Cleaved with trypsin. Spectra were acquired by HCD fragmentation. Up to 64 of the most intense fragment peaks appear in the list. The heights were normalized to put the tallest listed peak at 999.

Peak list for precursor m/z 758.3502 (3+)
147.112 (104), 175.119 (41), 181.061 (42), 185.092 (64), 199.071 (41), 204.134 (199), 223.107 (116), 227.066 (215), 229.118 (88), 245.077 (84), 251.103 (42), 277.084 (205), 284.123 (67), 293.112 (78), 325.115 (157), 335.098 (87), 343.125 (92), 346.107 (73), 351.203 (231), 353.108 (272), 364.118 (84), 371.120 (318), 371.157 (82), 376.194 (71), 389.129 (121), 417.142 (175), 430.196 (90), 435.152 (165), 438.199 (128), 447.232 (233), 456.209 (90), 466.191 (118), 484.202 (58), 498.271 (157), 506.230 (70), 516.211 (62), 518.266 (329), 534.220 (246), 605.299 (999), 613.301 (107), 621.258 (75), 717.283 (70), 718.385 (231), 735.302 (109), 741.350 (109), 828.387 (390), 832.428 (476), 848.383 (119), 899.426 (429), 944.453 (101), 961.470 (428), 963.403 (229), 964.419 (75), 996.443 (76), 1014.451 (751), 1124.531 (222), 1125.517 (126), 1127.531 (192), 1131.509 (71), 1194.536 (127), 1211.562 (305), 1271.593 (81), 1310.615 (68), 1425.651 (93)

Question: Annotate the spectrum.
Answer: 175.119 [y1] | 223.107 [internal-SY-CO] | 229.118 [internal-LD] | 251.103 [internal-SY] | 277.084 [b2] | 293.112 [internal-YE] | 346.107 [b3-H2O] | 364.118 [b3] | 371.157 [b4-CH4SO] | 376.194 [y3] | 417.142 [b4-H2O] | 430.196 [internal-SNLD] | 435.152 [b4] | 447.232 [y4] | 506.230 [a5] | 516.211 [b5-H2O] | 518.266 [y5] | 534.220 [b5] | 605.299 [y6] | 621.258 [b6] | 717.283 [b7-H2O] | 718.385 [y7] | 735.302 [b7] | 832.428 [y8] | 848.383 [b8] | 944.453 [y9-NH3] | 961.470 [y9] | 963.403 [b9] | 1124.531 [y10] | 1131.509 [b11-H2O] | 1194.536 [y11-NH3] | 1211.562 [y11] | 1310.615 [y12] | 1425.651 [y13]

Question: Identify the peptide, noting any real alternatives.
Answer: M[Oxidation]ESAVSNLDVSYENLSAANSR (prob. 0.99)
Further peaks fit a co-eluting peptide: EDGSIDASQDFFGK [z=2] - 147.112 [y1] | 204.134 [y2] | 245.077 [b2] | 351.203 [y3] | 389.129 [b4] | 498.271 [y4] | 613.301 [y5] | 828.387 [y7] | 899.426 [y8] | 1014.451 [y9] | 1127.531 [y10] | 1271.593 [y12]